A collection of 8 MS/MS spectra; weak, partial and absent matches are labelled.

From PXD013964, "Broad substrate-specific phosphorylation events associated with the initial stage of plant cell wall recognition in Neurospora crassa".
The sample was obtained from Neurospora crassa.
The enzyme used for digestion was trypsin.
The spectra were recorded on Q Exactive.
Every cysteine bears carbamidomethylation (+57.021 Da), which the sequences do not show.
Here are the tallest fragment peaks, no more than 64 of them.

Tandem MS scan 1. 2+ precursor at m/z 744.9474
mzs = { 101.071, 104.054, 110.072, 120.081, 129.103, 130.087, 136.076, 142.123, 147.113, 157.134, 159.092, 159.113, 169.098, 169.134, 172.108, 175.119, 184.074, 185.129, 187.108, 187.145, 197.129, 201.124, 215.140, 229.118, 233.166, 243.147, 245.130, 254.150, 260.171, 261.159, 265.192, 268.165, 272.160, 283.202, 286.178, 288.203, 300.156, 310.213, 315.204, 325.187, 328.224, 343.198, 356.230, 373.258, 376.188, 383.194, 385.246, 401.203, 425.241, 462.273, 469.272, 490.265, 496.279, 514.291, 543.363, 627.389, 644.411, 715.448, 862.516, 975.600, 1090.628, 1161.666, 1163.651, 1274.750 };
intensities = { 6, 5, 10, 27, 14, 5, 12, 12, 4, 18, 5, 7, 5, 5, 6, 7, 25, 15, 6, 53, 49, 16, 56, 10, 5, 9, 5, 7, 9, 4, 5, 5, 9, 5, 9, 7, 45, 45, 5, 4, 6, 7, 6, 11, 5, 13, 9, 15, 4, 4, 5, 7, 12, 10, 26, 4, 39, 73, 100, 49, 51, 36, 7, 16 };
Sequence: ITLADLFATGIIAR[Methyl], fair
Peak assignments:
y2: 260.17
y3: 373.26
y5: 543.36
y6: 644.41
y7: 715.45
y8: 862.52
y9: 975.60
y10: 1090.63
y11: 1161.67
y12: 1274.75
b2: 215.14
b3: 328.22
b5: 514.29
y1-NH3: 172.11
y2-NH3: 243.15
y3-NH3: 356.23
y6-NH3: 627.39
b2-H2O: 197.13
b3-H2O: 310.21
b5-H2O: 496.28
a2: 187.15
internal-LA-CO: 157.13
internal-LA: 185.13
internal-DL-CO: 201.12
internal-DL: 229.12
internal-LF-CO: 233.17
internal-TGI-H2O: 254.15
internal-LF: 261.16
internal-TLA-H2O: 268.17
internal-TGI: 272.16
internal-TLA: 286.18
internal-LAD: 300.16
internal-ATGI: 343.20
internal-DLF: 376.19
internal-TGII: 385.25
internal-TLAD: 401.20
immonium F: 120.08

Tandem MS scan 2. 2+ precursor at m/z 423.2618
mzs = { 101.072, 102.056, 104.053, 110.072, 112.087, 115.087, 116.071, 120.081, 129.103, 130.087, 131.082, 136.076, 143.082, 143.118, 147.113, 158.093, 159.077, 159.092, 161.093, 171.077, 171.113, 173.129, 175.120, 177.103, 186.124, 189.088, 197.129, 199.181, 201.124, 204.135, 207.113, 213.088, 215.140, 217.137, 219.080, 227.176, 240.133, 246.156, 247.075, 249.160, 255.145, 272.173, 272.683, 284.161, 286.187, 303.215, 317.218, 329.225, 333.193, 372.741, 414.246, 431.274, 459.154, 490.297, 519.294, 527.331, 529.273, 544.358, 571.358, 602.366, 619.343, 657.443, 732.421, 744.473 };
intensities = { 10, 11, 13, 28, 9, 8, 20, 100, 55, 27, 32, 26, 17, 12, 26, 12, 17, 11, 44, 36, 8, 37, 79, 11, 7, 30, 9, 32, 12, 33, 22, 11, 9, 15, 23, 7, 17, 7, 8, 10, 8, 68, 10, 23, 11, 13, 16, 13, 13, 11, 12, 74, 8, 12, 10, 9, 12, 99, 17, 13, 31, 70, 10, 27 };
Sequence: TSLIQKR, firm
Formula: C36H68N12O11 | Calculated monoisotopic mass: 844.5131 Da | Share of listed intensity explained: 40% | Source protein: 40S ribosomal protein S3 (crp-10, Q7RV52) | Location: 73-79
Peak assignments:
y1: 175.12
y2: 303.22
y3: 431.27
y4: 544.36
y4(2+): 272.68
y5: 657.44
y5(2+): 329.23
y6: 744.47
y6(2+): 372.74
b2: 189.09
y1-NH3: 158.09
y2-NH3: 286.19
y3-NH3: 414.25
y4-NH3: 527.33
b2-H2O: 171.08
b3-H2O: 284.16
a2: 161.09
immonium Q: 101.07
immonium R-NH3: 112.09

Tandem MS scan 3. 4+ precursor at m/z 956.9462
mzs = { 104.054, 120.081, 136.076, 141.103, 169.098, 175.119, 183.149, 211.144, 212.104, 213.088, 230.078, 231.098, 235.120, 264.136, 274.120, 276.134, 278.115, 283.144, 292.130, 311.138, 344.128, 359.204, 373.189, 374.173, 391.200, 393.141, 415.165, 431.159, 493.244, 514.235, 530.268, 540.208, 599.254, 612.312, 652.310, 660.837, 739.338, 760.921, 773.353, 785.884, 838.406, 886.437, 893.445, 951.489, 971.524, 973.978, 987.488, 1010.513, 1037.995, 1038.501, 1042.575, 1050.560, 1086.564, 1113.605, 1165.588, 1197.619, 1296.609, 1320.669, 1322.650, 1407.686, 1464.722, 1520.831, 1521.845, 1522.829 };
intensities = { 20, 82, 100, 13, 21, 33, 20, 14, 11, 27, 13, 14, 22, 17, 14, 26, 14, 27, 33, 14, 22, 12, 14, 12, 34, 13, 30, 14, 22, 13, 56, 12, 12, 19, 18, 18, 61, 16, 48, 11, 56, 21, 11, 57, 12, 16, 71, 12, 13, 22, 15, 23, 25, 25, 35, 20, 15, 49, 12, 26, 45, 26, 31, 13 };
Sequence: INGPAGLSNSVFYN[Deamidated]DEAGAFQTYSPHVTLGADGNPSR, tentative; alternatively INGPAGLSNSVFYNDEAGAFQTYSPHVTLGADGNPSR as its M+1 isotope, speculative; alternatively IN[Deamidated]GPAGLSNSVFYNDEAGAFQTYSPHVTLGADGNPSR, speculative
Deamidation and a 13C precursor both add about 1 Da.
Source protein: Elongation of fatty acids protein (NCU08976, Q7S2Z3) | Location: 137-173
Peak assignments (best match):
y1: 175.12
y3: 359.20
y5: 530.27
y8: 773.35
y9: 886.44
y10: 987.49
y11: 1086.56
y12(2+): 612.31
y13(2+): 660.84
y14: 1407.69
y15(2+): 785.88
y18(2+): 973.98
y20(2+): 1038.00
b11: 1010.51
b13: 1320.67
b6-NH3: 493.24
b10-H2O: 893.45
internal-GAF: 276.13
immonium F: 120.08
immonium Y: 136.08
y20(2+) M+1: 1038.50

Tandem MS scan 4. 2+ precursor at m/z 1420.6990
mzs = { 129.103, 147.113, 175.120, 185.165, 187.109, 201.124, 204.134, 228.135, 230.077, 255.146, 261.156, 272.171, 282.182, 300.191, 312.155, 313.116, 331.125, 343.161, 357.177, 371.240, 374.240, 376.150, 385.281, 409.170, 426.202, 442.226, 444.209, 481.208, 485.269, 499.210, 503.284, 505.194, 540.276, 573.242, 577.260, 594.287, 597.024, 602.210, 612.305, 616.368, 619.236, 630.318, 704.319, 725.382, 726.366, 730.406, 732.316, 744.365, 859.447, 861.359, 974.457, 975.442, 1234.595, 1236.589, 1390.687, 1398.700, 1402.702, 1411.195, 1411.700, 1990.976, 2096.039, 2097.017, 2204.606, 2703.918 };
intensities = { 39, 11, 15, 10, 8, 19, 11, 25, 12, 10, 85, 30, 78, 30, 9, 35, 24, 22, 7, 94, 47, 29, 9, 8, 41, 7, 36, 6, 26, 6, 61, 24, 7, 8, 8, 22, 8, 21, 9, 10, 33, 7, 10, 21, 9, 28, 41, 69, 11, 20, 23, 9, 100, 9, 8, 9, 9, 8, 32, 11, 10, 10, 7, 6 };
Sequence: LSVINDTIEEFSTGVPYDENIEIGGK as its M+1 isotope, good
Formula: C125H195N29O46 | Calculated monoisotopic mass: 2838.3811 Da | Share of listed intensity explained: 64% | Source protein: Small ribosomal subunit protein mS47 (ehd3, Q1K7A4) | Location: 271-296
Peak assignments:
y1: 147.11
y2: 204.13
y3: 261.16
y4: 374.24
y5: 503.28
y6: 616.37
y7: 730.41
y8: 859.45
y11: 1234.60
y13: 1390.69
y19: 2097.02
b2: 201.12
b3: 300.19
y1-H2O: 129.10
y2-NH3: 187.11
y5-H2O: 485.27
b3-H2O: 282.18
b7-H2O: 725.38
b7-NH3: 726.37
p-H2O(2+): 1411.20
p-NH3(2+): 1411.70
internal-IN: 228.14
internal-ND: 230.08
internal-NDT-H2O: 313.12
internal-NDT: 331.13
internal-IND: 343.16
internal-ENI: 357.18
internal-PYD: 376.15
internal-INDT: 444.21
internal-PYDE: 505.19
internal-PYDEN: 619.24
internal-PYDENI: 732.32

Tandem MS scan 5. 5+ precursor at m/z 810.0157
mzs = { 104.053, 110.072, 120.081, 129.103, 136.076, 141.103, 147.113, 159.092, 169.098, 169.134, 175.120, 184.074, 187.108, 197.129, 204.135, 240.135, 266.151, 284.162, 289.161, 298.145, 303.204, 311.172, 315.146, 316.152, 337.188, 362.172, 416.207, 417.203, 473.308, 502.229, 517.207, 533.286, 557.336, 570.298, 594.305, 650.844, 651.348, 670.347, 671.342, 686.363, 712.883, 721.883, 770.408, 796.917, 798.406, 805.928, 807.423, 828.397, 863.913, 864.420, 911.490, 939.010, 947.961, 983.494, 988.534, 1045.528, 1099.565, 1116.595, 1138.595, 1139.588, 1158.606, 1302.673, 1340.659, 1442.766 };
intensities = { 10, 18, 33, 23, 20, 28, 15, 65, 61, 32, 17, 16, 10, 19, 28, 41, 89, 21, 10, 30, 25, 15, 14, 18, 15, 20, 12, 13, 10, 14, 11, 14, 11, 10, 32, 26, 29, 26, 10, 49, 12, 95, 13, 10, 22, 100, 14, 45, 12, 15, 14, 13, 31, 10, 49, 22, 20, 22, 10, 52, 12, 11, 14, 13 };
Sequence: FGTPHPLGTHAALAAPAPVSAIAPAAPSMSNPMLQHMLNR as its M+3 isotope, firm
Formula: C179H284N52O49S3 | Calculated monoisotopic mass: 4042.0492 Da | Share of listed intensity explained: 70% | Source protein: Uncharacterized protein (NCU16676, U9WGV9) | Location: 514-553
Peak assignments:
y1: 175.12
y2: 289.16
y4: 533.29
y5: 670.35
y6: 798.41
y7: 911.49
y9: 1139.59
y9(2+): 570.30
y11: 1340.66
y14(2+): 828.40
y15(2+): 863.91
y17(2+): 947.96
y18(2+): 983.49
b8: 807.42
b10: 1045.53
b12(2+): 594.31
b13(2+): 650.84
b14(2+): 686.36
b15: 1442.77
b15(2+): 721.88
b16(2+): 770.41
b17(2+): 805.93
b15-H2O(2+): 712.88
b17-H2O(2+): 796.92
internal-AP-CO: 141.10
internal-AP: 169.10
internal-PV-CO: 169.13
internal-VS: 187.11
internal-PV: 197.13
internal-AAP: 240.14
internal-PAP: 266.15
internal-PVS: 284.16
internal-AAPA: 311.17
internal-APAP: 337.19
internal-PSMSN: 517.21
immonium M: 104.05
immonium H: 110.07
immonium F: 120.08
b13(2+) M+1: 651.35
y15(2+) M+1: 864.42

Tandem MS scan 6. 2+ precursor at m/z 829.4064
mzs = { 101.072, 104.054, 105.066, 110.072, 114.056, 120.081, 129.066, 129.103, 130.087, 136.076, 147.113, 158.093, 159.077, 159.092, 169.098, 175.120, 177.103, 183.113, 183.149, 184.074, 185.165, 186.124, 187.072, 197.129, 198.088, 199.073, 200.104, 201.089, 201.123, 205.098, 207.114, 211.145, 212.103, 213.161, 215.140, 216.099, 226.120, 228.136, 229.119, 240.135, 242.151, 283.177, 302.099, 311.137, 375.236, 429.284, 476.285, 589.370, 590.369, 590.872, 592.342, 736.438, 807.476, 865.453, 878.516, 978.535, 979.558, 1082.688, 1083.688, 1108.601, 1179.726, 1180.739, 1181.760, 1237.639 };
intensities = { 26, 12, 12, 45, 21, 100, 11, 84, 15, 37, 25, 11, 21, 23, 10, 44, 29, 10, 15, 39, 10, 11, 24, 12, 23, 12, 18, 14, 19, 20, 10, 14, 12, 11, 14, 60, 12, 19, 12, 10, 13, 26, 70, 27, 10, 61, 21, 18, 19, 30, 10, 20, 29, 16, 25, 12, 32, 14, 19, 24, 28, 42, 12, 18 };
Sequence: DADMFVISWYPGKK as its M+1 isotope, firm
Formula: C78H113N17O21S | Calculated monoisotopic mass: 1655.8018 Da | Share of listed intensity explained: 35% | Source protein: Paired amphipathic helix protein Sin3a (NCU02578, V5IRH1) | Location: 1301-1314
Peak assignments:
y1: 147.11
y4: 429.28
y5: 592.34
y7: 865.45
y8: 978.54
b2: 187.07
b3: 302.10
y1-H2O: 129.10
y1-NH3: 130.09
a2: 159.08
internal-PGK: 283.18
immonium M: 104.05
immonium F: 120.08
immonium Y: 136.08
immonium W: 159.09

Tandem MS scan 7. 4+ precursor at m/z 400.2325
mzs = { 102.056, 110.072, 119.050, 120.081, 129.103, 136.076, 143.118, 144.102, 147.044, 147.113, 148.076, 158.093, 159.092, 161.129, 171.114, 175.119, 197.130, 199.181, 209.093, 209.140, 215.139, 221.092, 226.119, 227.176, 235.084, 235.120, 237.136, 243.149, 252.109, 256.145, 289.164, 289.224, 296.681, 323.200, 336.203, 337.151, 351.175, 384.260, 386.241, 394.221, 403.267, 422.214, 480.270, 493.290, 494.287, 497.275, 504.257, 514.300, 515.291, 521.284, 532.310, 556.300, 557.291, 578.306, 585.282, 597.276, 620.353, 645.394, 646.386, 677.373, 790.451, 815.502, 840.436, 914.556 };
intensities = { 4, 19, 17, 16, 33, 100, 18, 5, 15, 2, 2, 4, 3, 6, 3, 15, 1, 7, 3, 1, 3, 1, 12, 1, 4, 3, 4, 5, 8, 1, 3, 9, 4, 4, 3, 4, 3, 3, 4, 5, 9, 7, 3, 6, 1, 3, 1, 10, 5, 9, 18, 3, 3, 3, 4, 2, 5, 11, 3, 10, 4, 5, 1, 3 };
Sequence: YGLNHVVGLIENKK[Methyl], fair; alternatively YGLNHVVGLIENK[Methyl]K, speculative
Same sequence; the site is what is uncertain.
Source protein: 60S ribosomal protein L8 (NCU04779, Q7S630) | Location: 86-99
Peak assignments (best match):
y1: 161.13
y2: 289.22
y3: 403.27
y4: 532.31
y5: 645.39
y5(2+): 323.20
y7: 815.50
b2: 221.09
b5: 585.28
b8: 840.44
y1-H2O: 143.12
y1-NH3: 144.10
y3-NH3: 386.24
y4-H2O: 514.30
internal-GL: 171.11
internal-LI-CO: 199.18
internal-HV-CO: 209.14
internal-LI: 227.18
internal-HV: 237.14
internal-NH: 252.11
internal-HVV: 336.20
internal-GLNH: 422.21
immonium E: 102.06
immonium H: 110.07
immonium Y: 136.08

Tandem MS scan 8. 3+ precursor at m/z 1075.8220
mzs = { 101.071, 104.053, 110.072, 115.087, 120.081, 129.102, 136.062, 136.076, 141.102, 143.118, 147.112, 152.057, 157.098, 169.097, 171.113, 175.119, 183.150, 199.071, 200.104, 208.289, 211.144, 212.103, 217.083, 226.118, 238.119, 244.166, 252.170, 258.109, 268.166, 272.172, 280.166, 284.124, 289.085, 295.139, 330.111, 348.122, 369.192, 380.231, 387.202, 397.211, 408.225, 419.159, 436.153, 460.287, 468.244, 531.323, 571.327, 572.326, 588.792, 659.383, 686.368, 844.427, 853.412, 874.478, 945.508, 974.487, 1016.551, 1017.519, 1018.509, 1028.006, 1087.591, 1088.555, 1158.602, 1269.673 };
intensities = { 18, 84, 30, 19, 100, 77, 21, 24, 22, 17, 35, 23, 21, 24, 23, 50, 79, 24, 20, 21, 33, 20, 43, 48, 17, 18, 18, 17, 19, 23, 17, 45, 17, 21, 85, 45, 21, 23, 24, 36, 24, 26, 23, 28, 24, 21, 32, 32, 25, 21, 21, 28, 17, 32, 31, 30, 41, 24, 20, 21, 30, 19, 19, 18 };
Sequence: DTMAPIGEAGAAADVAAS[Phospho]AADEAAAASQGAAGAGKK as its M+2 isotope, good
Formula: C128H212N39O54PS | Calculated monoisotopic mass: 3222.4500 Da | Share of listed intensity explained: 41% | Source protein: Eukaryotic translation initiation factor 3 subunit G (eif3g, Q6MFP4) | Location: 150-185
Peak assignments:
y1: 147.11
y5: 460.29
y6: 531.32
y8: 659.38
y10: 874.48
y11: 945.51
y12: 1016.55
y13: 1087.59
y14: 1158.60
b2: 217.08
b3: 348.12
b4: 419.16
y1-H2O: 129.10
y15-H2O: 1269.67
b2-H2O: 199.07
b3-H2O: 330.11
internal-AGA: 200.10
internal-GEA: 258.11
internal-PIG: 268.17
internal-PIGE: 397.21
internal-PIGEA: 468.24
immonium Q: 101.07
immonium M: 104.05